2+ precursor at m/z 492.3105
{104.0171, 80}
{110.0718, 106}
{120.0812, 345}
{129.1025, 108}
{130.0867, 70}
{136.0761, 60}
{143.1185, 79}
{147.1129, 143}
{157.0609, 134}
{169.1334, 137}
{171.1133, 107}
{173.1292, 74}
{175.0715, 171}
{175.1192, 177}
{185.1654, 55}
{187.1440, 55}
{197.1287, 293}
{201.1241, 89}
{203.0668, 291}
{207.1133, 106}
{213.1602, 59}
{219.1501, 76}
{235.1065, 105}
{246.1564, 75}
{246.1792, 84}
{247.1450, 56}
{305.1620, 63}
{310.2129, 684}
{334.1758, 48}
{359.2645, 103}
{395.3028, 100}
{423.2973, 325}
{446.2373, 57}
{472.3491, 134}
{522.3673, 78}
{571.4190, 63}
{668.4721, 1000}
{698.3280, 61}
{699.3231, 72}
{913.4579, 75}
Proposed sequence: SDIPVLIVK
Confidence in the match: near certain, 99%
Not ruled out: none
Mods: none
Theoretical neutral mass: 982.6063 Da
Error: +0.2 ppm
Explained intensity: 54%
Backbone bonds with an ion: 7 of 8
Protein: Stress response protein NhaX (nhaX, O07552)
Residues: 158-166
Species: Bacillus subtilis
Identified fragments: {"147.11": "y1", "246.18": "y2", "359.26": "y3", "472.35": "y4", "571.42": "y5", "668.47": "y6", "203.07": "b2", "129.10": "y1-H2O", "130.09": "y1-NH3", "175.07": "a2", "310.21": "int IPV", "423.30": "int IPVL", "522.37": "int PVLIV"}

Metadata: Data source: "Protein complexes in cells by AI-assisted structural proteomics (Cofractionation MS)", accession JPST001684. Source organism: Bacillus subtilis subsp. subtilis str. 168. Experimental condition: strain: 168. The peptides come from proteins digested with trypsin. Spectra were acquired on Q Exactive.